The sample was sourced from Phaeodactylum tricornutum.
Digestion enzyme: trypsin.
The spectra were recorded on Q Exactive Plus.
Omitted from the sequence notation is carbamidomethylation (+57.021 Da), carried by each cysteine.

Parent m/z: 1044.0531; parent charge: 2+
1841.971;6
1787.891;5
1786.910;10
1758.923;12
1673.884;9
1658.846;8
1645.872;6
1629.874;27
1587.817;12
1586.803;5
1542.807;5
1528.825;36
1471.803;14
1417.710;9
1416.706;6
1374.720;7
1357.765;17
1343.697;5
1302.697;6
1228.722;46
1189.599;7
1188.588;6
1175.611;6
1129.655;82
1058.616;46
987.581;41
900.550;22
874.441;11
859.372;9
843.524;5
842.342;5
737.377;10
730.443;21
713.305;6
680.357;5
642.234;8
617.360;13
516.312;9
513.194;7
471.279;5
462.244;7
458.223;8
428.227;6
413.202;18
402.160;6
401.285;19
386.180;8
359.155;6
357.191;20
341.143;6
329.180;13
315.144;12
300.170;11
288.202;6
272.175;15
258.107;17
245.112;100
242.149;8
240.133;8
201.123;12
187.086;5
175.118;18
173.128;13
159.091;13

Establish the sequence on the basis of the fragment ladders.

The precursor at m/z 1044.0531, charge 2+, has a neutral mass of 2086.092 Da.

Here is the y series, read from the C-terminus and starting from water plus a proton (19.018):
y1 175.118: +156.100 = R
y2 288.202: +113.084 = L/I
y3 401.285: +113.083 = L/I
y4 516.312: +115.027 = D
y5 617.360: +101.048 = T
y6 730.443: +113.083 = L/I
y7 843.524: +113.081 = L/I
y8 900.550: +57.026 = G
y9 987.581: +87.031 = S
y10 1058.616: +71.035 = A
y11 1129.655: +71.039 = A
y12 1228.722: +99.067 = V
y13 1357.765: +129.043 = E
y14 1471.803: +114.038 = N
y15 1528.825: +57.022 = G
y16 1629.874: +101.049 = T
y17 1758.923: +129.049 = E
Step from the final y ion to the whole peptide (MH+): 328.18 = an open gap

b ions in order from the N-terminus, measured from a proton (1.007):
b2 201.123: +200.116 = a mass that would fit L/I + S, or T + V
b3 329.180: +128.057 = Q
b4 458.223: +129.043 = E
b? 859.372: +401.149 = an open gap

Partial sequence: {200.116}QETGNEVAASGLLTDLLR. Any L could be I.

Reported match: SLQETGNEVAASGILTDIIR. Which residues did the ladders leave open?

200.116 Da is SL, whose residues add up to 200.116.
Calculated mass 2086.091 Da; observed 2086.092 Da.

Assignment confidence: firm, 99%
Peak labels:
a2+ 173.128
y1+ 175.118
b2+ 201.123
internal-LQ 242.149
internal-QE 258.107
y2+ 288.202
b3+ 329.180
internal-QET-H2O 341.143
internal-QET 359.155
y3+ 401.285
internal-ETGN 402.160
b4+ 458.223
y4+ 516.312
y5+ 617.360
b7-NH3+ 713.305
y6+ 730.443
b8-NH3+ 842.342
y7+ 843.524
b8+ 859.372
y8+ 900.550
y9+ 987.581
y10+ 1058.616
y11+ 1129.655
y12+ 1228.722
y13+ 1357.765
y14+ 1471.803
y15+ 1528.825
y16+ 1629.874
y17+ 1758.923